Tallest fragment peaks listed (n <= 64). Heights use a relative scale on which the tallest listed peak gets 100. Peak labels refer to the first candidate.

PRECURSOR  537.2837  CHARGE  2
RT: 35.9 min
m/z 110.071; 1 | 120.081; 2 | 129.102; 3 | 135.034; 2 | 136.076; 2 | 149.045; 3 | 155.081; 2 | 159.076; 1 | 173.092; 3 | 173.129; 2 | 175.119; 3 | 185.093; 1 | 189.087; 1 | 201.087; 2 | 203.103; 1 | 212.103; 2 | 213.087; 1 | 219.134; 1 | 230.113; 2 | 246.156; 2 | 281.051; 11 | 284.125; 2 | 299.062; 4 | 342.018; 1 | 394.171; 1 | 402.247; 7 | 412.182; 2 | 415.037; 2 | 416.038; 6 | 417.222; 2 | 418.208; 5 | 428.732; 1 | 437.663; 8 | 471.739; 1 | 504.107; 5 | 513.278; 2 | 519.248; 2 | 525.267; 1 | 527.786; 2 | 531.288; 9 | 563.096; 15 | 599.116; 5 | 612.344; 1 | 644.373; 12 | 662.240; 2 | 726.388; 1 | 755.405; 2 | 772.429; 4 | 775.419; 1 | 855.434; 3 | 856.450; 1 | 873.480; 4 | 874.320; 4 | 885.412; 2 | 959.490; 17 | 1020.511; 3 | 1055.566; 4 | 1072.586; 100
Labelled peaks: 175.119 y(1) +R, 246.156 y(2) +A, 402.247 y(4) +GV, 531.288 y(5) +E, 644.373 y(6) +L, 772.429 y(7) +Q, 873.480 y(8) +T, 201.087 b(2) +EA, 513.278 y(5)-H2O, 755.405 y(7)-NH3, 856.450 y(8)-NH3, 428.732 y(8)-NH3^2+, 284.125 b(3)-H2O, 412.182 b(4)-H2O, 525.267 b(5)-H2O, 173.092 a(2)
Top hit: EATQLEGVAR (0.99)
Formula: C44H76N14O17
Calculated monoisotopic mass: 1072.5513 Da
Precursor mass error: +1.5 ppm
Backbone bonds with an ion: 7 of 9
Protein match: Msx2-interacting protein (SPEN, Q96T58)
Position in protein: 3556-3565
Taxon: Homo sapiens
Measured neutral mass: 1072.553 Da
Residues the ladder does not order: E1-A2, G7-V8

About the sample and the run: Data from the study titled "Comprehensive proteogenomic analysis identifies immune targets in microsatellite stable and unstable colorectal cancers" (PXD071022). Species: Homo sapiens. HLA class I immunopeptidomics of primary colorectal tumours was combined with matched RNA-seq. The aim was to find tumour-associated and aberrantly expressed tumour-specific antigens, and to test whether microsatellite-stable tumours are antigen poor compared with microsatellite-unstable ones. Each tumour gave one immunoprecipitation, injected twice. Conditions of this sample: material: primary tumor tissue (colon); clinical group: colorectal adenocarcinoma; extract: HLA class I peptides (W6/32 immunoprecipitation). These are peptides measured without any protease digest. Analysis was carried out on Orbitrap Ascend.